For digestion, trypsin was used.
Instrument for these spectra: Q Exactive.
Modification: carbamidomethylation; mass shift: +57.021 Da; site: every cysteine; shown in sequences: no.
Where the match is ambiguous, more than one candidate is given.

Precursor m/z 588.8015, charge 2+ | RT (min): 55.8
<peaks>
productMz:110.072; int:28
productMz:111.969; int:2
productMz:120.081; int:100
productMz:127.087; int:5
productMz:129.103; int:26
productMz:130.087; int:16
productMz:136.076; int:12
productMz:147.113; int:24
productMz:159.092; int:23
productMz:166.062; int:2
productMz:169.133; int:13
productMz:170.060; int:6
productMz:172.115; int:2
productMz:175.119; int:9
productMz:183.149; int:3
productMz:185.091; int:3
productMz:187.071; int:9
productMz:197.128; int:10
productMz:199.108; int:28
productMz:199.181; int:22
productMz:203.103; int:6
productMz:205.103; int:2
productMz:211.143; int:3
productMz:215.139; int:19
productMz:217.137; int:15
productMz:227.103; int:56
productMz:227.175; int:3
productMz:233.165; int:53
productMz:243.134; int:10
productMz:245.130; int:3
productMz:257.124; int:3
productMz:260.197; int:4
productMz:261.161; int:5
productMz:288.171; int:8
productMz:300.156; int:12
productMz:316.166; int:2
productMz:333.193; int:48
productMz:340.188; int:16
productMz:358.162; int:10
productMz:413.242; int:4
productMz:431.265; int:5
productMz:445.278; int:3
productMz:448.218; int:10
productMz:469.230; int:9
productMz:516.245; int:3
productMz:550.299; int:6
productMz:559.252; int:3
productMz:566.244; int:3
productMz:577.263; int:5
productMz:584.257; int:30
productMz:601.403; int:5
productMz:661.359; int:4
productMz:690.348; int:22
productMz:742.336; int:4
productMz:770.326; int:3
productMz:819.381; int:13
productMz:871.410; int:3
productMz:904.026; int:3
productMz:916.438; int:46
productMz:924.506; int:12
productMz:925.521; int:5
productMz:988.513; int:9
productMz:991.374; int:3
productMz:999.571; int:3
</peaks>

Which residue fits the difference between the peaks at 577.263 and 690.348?
It works out to 113.085, which fits leucine or isoleucine (L/I) (residue mass 113.084).

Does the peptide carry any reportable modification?
No modification to report.

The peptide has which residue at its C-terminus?
K = lysine.

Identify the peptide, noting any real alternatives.
  LFPEIEDWK (prob. 0.99)

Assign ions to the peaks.
mz,ion
120.081,imm(F)
129.103,y1-H2O
130.087,y1-NH3
147.113,y1
159.092,imm(W)
199.108,int. PE-CO
215.139,int. EI-CO
227.103,int. PE
233.165,a2
243.134,int. EI
245.130,int. FP
261.161,b2
316.166,y2-NH3
333.193,y2
340.188,int. PEI
358.162,int. IED
448.218,y3
469.230,int. PEIE
559.252,y4-H2O
577.263,y4
584.257,int. PEIED
690.348,y5
819.381,y6
916.438,y7

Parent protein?
LD-carboxypeptidase (TPE_1744, S6A0J7, Treponema pedis), residues 236 to 244.

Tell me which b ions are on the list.
b2.

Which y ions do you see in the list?
y1, y2, y3, y4, y5, y6 and y7.